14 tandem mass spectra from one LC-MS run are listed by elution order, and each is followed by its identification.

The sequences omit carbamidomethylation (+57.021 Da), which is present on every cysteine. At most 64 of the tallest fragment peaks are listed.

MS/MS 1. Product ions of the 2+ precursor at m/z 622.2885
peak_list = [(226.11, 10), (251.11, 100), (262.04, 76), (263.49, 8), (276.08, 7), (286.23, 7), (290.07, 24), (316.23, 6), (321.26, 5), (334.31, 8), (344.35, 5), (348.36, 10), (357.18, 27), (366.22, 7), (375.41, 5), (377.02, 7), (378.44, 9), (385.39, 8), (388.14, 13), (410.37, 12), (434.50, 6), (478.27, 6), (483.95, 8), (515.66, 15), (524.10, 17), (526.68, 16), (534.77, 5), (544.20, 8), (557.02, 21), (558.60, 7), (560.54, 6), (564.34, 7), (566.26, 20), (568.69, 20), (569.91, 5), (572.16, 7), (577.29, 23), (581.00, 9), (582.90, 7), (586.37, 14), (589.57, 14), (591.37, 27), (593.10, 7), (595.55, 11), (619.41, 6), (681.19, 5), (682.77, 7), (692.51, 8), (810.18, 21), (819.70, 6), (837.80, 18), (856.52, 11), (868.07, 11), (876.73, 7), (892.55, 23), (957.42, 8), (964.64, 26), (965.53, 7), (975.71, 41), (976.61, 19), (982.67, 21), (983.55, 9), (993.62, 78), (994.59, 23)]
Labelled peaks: 251.11 [b2] | 262.04 [y2] | 334.31 [b3-H2O] | 478.27 [b5-H2O] | 619.41 [y6] | 892.55 [y9] | 982.67 [b10] | 983.55 [b10 iso1] | 993.62 [y10] | 994.59 [y10 iso1]
Suggested sequence: LHTGSEGQGDSR
Confidence: confident
Calculated monoisotopic mass: 1242.5589 Da
Matched intensity: 35%
Bond coverage: 4 of 11
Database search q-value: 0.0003

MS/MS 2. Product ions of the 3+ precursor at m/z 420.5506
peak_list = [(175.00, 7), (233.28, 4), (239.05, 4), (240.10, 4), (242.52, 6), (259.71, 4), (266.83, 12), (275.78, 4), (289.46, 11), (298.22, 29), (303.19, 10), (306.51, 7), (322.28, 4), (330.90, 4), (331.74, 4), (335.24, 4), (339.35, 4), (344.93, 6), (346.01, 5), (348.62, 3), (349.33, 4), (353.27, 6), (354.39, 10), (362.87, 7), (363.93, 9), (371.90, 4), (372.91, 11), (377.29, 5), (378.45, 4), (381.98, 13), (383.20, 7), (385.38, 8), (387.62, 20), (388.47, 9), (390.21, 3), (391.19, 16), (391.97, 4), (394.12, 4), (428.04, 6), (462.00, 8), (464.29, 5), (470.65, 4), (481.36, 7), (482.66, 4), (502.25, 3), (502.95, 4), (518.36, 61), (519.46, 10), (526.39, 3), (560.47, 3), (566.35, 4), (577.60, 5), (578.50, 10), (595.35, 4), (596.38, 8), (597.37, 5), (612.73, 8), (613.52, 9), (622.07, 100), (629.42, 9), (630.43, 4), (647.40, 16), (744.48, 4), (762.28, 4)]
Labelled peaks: 298.22 [b5-H2O²⁺] | 303.19 [y2] | 372.91 [y6-H2O²⁺] | 381.98 [y6²⁺] | 518.36 [y4] | 519.46 [y4 iso1] | 613.52 [b5] | 629.42 [y5-H2O] | 630.43 [y5-H2O iso1] | 647.40 [y5]
Suggested sequence: QKLQDETNQR
Confidence: confident
Calculated monoisotopic mass: 1258.6266 Da
Matched intensity: 29%
Bond coverage: 4 of 9
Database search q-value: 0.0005

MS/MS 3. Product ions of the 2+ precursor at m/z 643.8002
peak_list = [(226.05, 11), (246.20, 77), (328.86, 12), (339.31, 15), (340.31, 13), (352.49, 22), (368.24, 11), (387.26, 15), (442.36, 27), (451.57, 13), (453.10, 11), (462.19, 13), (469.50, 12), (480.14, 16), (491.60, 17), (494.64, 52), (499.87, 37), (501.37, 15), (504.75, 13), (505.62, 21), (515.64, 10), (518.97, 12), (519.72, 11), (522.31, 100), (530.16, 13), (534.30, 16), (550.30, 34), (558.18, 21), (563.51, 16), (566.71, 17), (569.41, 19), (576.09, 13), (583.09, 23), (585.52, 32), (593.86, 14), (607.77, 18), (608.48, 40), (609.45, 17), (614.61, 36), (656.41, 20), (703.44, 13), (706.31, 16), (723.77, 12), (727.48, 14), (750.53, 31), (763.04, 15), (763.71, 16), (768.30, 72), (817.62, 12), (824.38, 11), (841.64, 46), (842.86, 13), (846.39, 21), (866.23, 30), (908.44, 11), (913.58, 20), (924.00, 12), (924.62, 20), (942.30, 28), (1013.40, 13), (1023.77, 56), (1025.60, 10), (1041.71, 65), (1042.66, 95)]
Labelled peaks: 246.20 [y2 or a2] | 328.86 [y6²⁺] | 462.19 [y4] | 501.37 [y5-H2O] | 656.41 [y6] | 727.48 [y7] | 768.30 [b7] | 824.38 [y8-NH3] | 841.64 [y8] | 908.44 [b9-H2O] | 942.30 [y9] | 1013.40 [y10] | 1041.71 [b10]
Suggested sequence: CLATNAHGTDAR
Confidence: confident
Calculated monoisotopic mass: 1285.5833 Da
Matched intensity: 25%
Bond coverage: 8 of 11
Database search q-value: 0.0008

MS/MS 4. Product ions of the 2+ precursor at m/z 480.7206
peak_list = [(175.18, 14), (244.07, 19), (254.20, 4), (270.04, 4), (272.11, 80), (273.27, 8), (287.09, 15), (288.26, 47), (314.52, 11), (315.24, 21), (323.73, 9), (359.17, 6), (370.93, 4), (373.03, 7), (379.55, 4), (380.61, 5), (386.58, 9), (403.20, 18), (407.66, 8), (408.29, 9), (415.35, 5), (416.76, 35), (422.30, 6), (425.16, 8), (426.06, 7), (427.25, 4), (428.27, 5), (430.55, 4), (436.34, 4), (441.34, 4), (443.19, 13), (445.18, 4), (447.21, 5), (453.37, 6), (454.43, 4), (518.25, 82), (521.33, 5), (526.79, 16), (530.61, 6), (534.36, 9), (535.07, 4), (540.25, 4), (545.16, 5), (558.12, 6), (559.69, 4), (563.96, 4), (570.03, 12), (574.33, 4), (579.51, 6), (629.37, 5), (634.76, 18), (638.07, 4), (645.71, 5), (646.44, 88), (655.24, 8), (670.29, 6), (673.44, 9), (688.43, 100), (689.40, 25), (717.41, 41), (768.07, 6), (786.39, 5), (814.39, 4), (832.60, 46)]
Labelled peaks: 175.18 [y1] | 244.07 [b3] | 288.26 [y2] | 315.24 [b4] | 323.73 [y5²⁺] | 403.20 [y3] | 416.76 [y7²⁺] | 425.16 [b5-H2O] | 443.19 [b5] | 518.25 [y4] | 540.25 [b6-H2O] | 629.37 [y5-NH3] | 646.44 [y5] | 655.24 [b7-H2O] | 673.44 [b7] | 717.41 [y6] | 786.39 [b8] | 814.39 [y7-H2O] | 832.60 [y7]
Suggested sequence: GADAQDDLR
Confidence: fairly confident
Calculated monoisotopic mass: 959.4308 Da
Matched intensity: 50%
Bond coverage: 7 of 8
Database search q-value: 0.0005

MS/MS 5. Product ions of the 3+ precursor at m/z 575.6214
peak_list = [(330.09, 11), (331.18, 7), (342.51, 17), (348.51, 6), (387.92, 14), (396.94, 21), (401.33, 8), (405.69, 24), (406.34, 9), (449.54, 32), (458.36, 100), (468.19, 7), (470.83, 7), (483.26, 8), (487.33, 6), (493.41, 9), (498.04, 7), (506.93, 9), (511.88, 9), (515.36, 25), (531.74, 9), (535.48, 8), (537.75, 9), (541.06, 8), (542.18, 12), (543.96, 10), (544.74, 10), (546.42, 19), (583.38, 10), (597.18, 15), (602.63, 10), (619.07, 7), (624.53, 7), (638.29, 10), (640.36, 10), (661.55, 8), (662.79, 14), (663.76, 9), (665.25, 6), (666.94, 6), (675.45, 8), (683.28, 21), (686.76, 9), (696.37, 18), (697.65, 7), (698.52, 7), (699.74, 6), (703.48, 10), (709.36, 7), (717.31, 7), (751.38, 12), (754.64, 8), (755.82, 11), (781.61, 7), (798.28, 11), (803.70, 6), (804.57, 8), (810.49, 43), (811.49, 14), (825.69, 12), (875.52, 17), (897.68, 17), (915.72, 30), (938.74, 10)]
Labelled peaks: 405.69 [b8²⁺] | 449.54 [y9-H2O²⁺] | 458.36 [y9²⁺] | 511.88 [b10²⁺] | 515.36 [y5 or y10²⁺] | 583.38 [b6] | 696.37 [b7] | 703.48 [y7] | 754.64 [b15²⁺] | 810.49 [b8] | 811.49 [b8 iso1] | 915.72 [y9]
Suggested sequence: SHSSPSLNPDTSPVTAK
Confidence: confident
Calculated monoisotopic mass: 1723.8377 Da
Matched intensity: 39%
Bond coverage: 5 of 16
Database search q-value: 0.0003

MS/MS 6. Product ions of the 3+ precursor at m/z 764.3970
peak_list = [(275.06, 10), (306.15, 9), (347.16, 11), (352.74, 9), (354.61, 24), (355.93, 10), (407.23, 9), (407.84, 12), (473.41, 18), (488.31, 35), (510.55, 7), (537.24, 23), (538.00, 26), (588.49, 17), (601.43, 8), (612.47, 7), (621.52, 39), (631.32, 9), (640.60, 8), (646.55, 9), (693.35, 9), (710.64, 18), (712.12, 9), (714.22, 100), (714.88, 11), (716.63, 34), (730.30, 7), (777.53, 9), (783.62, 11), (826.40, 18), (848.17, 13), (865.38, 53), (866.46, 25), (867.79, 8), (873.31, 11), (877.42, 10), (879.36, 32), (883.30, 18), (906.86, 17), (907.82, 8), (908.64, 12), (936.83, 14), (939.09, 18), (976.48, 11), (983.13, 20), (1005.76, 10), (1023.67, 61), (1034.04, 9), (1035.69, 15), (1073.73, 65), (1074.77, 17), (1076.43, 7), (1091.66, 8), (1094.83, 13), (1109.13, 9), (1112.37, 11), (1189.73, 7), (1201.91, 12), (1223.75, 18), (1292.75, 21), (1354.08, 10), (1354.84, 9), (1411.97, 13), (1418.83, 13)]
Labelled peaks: 347.16 [y3] | 407.23 [b5-H2O] | 612.47 [a8] | 714.22 [y15²⁺] | 826.40 [y18²⁺] | 865.38 [b11] | 866.46 [b11 iso1] | 867.79 [y19-H2O²⁺] | 877.42 [y19²⁺] | 976.48 [y10]
Suggested sequence: AGAKPGGTPGAPAGQPGAEGESVLSK
Confidence: fairly confident
Calculated monoisotopic mass: 2290.1553 Da
Matched intensity: 23%
Bond coverage: 5 of 25
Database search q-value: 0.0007

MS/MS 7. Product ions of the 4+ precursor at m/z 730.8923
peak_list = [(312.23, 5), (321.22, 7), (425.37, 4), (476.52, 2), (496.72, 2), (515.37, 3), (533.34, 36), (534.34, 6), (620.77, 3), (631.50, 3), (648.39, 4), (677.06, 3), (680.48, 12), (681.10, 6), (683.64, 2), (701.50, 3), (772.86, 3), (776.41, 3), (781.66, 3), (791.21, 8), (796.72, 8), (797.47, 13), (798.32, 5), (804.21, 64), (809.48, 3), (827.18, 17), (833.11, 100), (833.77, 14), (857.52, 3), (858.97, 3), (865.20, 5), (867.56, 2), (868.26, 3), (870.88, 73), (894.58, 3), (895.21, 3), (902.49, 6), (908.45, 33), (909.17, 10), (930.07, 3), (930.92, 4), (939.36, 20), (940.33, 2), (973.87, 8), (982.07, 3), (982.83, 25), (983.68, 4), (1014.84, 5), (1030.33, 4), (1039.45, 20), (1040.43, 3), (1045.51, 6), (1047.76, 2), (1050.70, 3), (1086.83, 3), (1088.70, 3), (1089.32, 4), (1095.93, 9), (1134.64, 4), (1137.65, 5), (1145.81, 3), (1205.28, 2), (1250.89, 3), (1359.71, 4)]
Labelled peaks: 312.23 [b3] | 321.22 [y3] | 425.37 [b4] | 533.34 [y5] | 534.34 [y5 iso1] | 648.39 [y6] | 680.48 [y13²⁺] | 776.41 [y7] | 781.66 [b14²⁺] | 804.21 [y22³⁺] | 827.18 [y23-H2O³⁺ or y23-NH3³⁺] | 833.11 [y23³⁺] | 858.97 [y16²⁺] | 870.88 [y24³⁺] | 908.45 [y25³⁺] | 909.17 [y17²⁺] | 1014.84 [y19²⁺] | 1047.76 [y10] | 1134.64 [y11] | 1205.28 [y22²⁺] | 1359.71 [y13]
Suggested sequence: TPILSPQRPLTTQQPQSGTLKDPDSSK
Confidence: confident
Calculated monoisotopic mass: 2919.5302 Da
Matched intensity: 62%
Bond coverage: 14 of 26
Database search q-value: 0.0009

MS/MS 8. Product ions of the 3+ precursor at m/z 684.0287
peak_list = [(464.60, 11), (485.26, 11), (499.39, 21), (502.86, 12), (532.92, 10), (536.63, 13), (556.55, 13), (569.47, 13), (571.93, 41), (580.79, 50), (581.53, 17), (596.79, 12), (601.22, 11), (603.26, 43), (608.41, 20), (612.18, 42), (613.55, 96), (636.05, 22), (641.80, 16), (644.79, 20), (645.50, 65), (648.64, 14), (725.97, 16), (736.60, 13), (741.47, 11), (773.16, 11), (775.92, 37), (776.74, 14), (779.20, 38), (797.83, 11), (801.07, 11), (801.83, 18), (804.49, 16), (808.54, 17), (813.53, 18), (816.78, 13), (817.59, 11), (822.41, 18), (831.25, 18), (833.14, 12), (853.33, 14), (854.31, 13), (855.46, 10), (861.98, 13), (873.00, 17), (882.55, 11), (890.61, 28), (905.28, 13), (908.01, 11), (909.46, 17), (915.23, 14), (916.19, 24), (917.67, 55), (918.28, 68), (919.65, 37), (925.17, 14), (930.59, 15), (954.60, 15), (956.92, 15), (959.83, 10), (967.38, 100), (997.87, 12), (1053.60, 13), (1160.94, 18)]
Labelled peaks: 499.39 [b10²⁺] | 571.93 [b11-H2O²⁺] | 580.79 [b11²⁺] | 608.41 [y5] | 853.33 [b16²⁺] | 890.61 [y8] | 917.67 [b17²⁺] | 967.38 [b18²⁺] | 1053.60 [y9]
Suggested sequence: GRLDSGQLGLYPANYVEVV
Confidence: fairly confident
Calculated monoisotopic mass: 2049.0531 Da
Matched intensity: 24%
Bond coverage: 6 of 18
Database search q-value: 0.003

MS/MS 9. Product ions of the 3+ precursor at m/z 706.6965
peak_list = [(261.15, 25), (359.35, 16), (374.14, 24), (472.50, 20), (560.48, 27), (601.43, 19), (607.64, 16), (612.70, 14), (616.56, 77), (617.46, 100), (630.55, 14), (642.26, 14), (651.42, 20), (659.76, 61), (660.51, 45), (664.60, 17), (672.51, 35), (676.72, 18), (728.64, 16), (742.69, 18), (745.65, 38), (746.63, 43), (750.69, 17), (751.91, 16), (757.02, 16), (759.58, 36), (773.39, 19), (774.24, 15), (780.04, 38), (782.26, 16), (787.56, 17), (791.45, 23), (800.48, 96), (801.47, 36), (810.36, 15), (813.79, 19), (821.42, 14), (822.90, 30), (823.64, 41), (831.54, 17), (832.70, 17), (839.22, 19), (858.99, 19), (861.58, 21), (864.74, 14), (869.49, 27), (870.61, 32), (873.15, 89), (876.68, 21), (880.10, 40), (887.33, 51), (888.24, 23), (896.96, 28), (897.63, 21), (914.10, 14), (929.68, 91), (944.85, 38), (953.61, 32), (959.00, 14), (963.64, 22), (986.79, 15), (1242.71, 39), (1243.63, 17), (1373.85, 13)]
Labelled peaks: 261.15 [y2] | 374.14 [y3] | 560.48 [y4] | 601.43 [b5] | 616.56 [y10²⁺] | 617.46 [y5] | 659.76 [y11²⁺] | 672.51 [b6] | 742.69 [b13-H2O²⁺] | 745.65 [y6] | 759.58 [y13²⁺] | 780.04 [b14²⁺] | 800.48 [b7] | 801.47 [b7 iso1] | 823.64 [y14²⁺] | 869.49 [b8-H2O] | 873.15 [b15²⁺] | 876.68 [y7] | 887.33 [b8] | 888.24 [b8 iso1] | 896.96 [y15²⁺] | 929.68 [b16²⁺] | 953.61 [y16²⁺] | 986.79 [b17²⁺] | 1242.71 [b11] | 1243.63 [b11 iso1] | 1373.85 [b12]
Suggested sequence: VLLFQAQSPEEMQGWINK
Confidence: confident
Calculated monoisotopic mass: 2117.0616 Da
Matched intensity: 60%
Bond coverage: 14 of 17
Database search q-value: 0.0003

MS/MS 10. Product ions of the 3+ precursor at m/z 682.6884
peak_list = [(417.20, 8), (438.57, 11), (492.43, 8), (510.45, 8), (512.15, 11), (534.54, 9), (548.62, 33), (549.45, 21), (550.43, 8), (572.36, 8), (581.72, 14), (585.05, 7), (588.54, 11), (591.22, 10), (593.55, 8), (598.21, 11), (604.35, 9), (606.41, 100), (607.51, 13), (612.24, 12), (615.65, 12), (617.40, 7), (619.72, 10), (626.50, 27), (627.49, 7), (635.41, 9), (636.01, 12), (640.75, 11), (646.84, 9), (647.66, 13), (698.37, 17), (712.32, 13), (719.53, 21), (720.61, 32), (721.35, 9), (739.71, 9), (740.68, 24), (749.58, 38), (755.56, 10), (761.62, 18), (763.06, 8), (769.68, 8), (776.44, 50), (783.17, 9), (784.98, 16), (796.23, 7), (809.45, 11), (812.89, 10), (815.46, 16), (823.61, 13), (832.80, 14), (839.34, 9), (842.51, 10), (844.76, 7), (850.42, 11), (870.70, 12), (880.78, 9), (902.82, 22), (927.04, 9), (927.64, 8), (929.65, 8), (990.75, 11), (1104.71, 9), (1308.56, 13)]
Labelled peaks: 417.20 [y7²⁺] | 548.62 [y4] | 572.36 [b5] | 647.66 [y5] | 749.58 [b14²⁺] | 761.62 [y6] | 815.46 [b7] | 823.61 [b15²⁺] | 832.80 [y7] | 927.64 [b17-H2O²⁺ or y8-H2O]
Suggested sequence: AEELEDQGQTLANVFILR
Confidence: fairly confident
Other contenders: ELFSPLHALNFGIGGDTTR at M+1, doubtful
Calculated monoisotopic mass: 2045.0429 Da
Matched intensity: 18%
Bond coverage: 7 of 17
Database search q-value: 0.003

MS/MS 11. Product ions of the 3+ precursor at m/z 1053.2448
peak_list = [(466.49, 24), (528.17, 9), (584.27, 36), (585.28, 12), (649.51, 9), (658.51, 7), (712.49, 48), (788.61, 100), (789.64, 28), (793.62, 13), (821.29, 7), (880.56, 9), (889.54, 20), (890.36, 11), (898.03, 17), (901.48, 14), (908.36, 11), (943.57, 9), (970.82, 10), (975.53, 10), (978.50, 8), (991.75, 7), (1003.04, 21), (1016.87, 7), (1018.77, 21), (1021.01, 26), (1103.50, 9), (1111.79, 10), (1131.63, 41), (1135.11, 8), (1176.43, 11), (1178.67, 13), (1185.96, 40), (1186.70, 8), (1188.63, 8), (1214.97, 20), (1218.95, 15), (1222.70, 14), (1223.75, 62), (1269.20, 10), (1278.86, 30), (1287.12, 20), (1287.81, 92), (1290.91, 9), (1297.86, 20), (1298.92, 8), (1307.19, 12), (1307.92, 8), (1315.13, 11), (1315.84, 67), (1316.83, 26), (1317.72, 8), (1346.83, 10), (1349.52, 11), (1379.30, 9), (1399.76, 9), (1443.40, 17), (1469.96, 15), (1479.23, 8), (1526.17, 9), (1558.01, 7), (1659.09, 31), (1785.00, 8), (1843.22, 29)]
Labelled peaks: 466.49 [y4] | 658.51 [y12²⁺] | 712.49 [b6] | 788.61 [y7] | 789.64 [y7 iso1] | 880.56 [a8] | 889.54 [y8] | 890.36 [y8 iso1] | 970.82 [b19²⁺] | 1018.77 [y9] | 1131.63 [y10] | 1135.11 [b22²⁺] | 1185.96 [b23²⁺] | 1214.97 [y24-H2O²⁺] | 1218.95 [y11] | 1223.75 [y24²⁺] | 1297.86 [y12-H2O] | 1298.92 [y12-H2O iso1] | 1315.84 [y12] | 1316.83 [y12 iso1] | 1346.83 [b26²⁺] | 1843.22 [b18]
Suggested sequence: MQEPLIPVAAPLAQAALQPSLETPPQPPPR
Confidence: fairly confident
Calculated monoisotopic mass: 3156.7005 Da
Matched intensity: 51%
Bond coverage: 8 of 29
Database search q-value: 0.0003

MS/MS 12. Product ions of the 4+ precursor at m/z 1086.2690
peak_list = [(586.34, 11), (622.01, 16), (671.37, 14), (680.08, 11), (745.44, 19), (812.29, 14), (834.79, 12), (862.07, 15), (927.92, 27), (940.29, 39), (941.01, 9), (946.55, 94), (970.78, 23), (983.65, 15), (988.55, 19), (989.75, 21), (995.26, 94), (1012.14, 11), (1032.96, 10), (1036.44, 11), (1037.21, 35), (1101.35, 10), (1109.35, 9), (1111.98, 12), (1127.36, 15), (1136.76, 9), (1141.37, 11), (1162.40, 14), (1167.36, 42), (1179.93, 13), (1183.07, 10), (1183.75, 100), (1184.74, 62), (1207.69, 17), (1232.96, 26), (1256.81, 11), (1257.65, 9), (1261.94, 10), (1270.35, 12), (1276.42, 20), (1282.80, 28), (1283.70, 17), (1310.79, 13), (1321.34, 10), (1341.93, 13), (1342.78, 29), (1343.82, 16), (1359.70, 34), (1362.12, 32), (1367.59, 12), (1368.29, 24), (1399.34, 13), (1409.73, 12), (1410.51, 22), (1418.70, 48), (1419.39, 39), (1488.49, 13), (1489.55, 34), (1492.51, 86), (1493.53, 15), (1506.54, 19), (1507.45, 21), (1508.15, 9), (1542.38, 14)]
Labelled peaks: 862.07 [y16²⁺] | 946.55 [y26³⁺] | 995.26 [y27³⁺] | 1167.36 [y21²⁺] | 1179.93 [b22²⁺] | 1232.96 [y22²⁺] | 1276.42 [y23²⁺] | 1310.79 [b24²⁺ or y24-H2O²⁺] | 1359.70 [b13] | 1409.73 [b26²⁺ or y26-H2O²⁺] | 1418.70 [y26²⁺] | 1492.51 [y27²⁺] | 1506.54 [b14] | 1507.45 [b14 iso1]
Suggested sequence: QIADFMASTSHAVFPTSSMNFSMMTPINDLHTADSLNLAK
Confidence: fairly confident
Calculated monoisotopic mass: 4341.0214 Da
Matched intensity: 36%
Bond coverage: 7 of 39
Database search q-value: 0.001

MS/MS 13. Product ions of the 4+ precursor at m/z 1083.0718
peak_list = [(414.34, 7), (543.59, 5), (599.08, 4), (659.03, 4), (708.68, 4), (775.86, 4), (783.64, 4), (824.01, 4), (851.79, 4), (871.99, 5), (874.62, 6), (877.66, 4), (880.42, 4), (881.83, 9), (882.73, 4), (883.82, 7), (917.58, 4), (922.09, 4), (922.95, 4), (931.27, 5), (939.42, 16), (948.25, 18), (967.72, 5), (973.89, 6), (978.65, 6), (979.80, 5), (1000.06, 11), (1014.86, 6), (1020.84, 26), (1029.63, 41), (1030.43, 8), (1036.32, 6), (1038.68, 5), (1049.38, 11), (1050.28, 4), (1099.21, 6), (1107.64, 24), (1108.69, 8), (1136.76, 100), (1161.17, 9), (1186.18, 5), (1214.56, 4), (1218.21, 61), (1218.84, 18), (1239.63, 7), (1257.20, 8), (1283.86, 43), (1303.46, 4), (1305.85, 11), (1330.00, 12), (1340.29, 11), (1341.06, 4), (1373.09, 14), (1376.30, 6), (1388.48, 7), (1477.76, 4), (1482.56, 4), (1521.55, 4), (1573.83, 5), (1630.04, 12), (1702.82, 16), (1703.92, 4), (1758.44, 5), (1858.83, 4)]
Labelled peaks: 414.34 [y4] | 659.03 [y12²⁺] | 871.99 [y16²⁺] | 948.25 [b17²⁺] | 1029.63 [b18²⁺] | 1107.64 [b20²⁺] | 1136.76 [y21²⁺] | 1218.21 [y22²⁺] | 1283.86 [y23²⁺] | 1340.29 [y24²⁺] | 1573.83 [y28-H2O²⁺] | 1630.04 [y15]
Suggested sequence: SAIRDNNPVVVLENELMYGVPFELPSEAQSKDFLIPIGK
Confidence: fairly confident
Calculated monoisotopic mass: 4328.2403 Da
Matched intensity: 48%
Bond coverage: 9 of 38
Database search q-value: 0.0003

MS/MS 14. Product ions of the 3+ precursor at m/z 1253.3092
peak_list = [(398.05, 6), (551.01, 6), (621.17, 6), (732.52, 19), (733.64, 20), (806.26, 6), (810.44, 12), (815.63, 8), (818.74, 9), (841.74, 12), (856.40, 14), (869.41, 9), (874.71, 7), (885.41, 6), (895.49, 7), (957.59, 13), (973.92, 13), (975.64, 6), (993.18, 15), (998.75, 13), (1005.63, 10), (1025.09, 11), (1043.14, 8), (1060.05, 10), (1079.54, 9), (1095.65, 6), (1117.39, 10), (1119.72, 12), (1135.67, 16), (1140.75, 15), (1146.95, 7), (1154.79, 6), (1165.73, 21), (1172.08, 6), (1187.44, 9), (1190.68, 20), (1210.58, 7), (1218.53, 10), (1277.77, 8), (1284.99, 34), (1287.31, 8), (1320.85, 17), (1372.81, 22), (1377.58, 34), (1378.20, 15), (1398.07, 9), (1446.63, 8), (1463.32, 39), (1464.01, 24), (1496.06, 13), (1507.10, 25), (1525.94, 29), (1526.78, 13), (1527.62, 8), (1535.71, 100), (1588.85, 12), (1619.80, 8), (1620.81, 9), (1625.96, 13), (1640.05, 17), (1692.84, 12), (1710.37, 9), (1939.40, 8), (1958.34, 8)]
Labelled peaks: 732.52 [y6] | 869.41 [y7] | 874.71 [y26-H2O³⁺] | 975.64 [b21²⁺] | 1005.63 [b12] | 1025.09 [b22²⁺] | 1117.39 [b24²⁺] | 1119.72 [b13] | 1140.75 [y10] | 1172.08 [b26-H2O²⁺] | 1190.68 [b14] | 1284.99 [y25²⁺] | 1377.58 [y27²⁺] | 1398.07 [y13] | 1463.32 [y29²⁺] | 1507.10 [y30²⁺] | 1525.94 [y15] | 1526.78 [y15 iso1] | 1535.71 [y31²⁺] | 1640.05 [y34-H2O²⁺]
Suggested sequence: MDGASGGLGSGDNAPTTEALFVALGAGVTALSHPLLYVK
Confidence: fairly confident
Calculated monoisotopic mass: 3756.9033 Da
Matched intensity: 47%
Bond coverage: 13 of 38
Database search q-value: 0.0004

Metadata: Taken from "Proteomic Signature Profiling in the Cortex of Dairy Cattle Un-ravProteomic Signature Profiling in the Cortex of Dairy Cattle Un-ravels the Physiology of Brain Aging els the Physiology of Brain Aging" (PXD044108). Derived from Bos taurus. Sample conditions: material: brain cortex; health: healthy; treatment: adult (7-12 years). Protein cleavage by trypsin. Spectra were acquired by CID fragmentation; the instrument was LTQ Orbitrap. Fragment m/z values are accurate only to about 0.5.